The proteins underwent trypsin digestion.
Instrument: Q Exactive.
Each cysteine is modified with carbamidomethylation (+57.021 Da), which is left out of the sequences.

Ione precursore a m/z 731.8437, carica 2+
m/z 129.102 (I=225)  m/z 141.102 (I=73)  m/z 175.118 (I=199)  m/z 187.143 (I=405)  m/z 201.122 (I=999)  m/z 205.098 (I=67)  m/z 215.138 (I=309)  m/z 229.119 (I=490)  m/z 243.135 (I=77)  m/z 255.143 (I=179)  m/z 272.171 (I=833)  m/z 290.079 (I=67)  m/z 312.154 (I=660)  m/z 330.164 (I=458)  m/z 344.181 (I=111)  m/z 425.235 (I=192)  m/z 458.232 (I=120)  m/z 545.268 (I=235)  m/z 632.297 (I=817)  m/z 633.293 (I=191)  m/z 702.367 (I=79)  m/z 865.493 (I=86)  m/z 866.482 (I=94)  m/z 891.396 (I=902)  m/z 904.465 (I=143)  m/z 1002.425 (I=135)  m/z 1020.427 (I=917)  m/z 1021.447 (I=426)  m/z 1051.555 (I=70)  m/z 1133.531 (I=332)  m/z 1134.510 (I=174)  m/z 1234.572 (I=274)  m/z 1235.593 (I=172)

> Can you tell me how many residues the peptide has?
It contains 13 residues.

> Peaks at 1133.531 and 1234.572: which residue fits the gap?
They sit 101.041 apart, and that matches threonine (T) (residue mass 101.048).

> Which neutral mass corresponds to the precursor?
A neutral mass of 1461.673 Da follows from (m/z − 1.00728) × 2.

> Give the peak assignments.
y1 at 175.118; int IT-28 at 187.143; a2 at 201.122; int IT at 215.138; b2 at 229.119; int LE at 243.135; y2-17 at 255.143; y2 at 272.171; int EC at 290.079; b3-18 at 312.154; b3 at 330.164; int TLE at 344.181; b4-18 at 425.235; y4 at 458.232; y5 at 545.268; y6 at 632.297; y8 at 891.396; y9-18 at 1002.425; y9 at 1020.427; y10 at 1133.531; y11 at 1234.572

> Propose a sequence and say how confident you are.
DITLECVSSGEPR (near certain)

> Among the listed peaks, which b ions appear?
b2 and b3.

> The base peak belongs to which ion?
Ion: a2. m/z: 201.122. Corresponds to the first 2 residues (DI), charge 1+, minus CO.

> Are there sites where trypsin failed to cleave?
Missed sites: 0.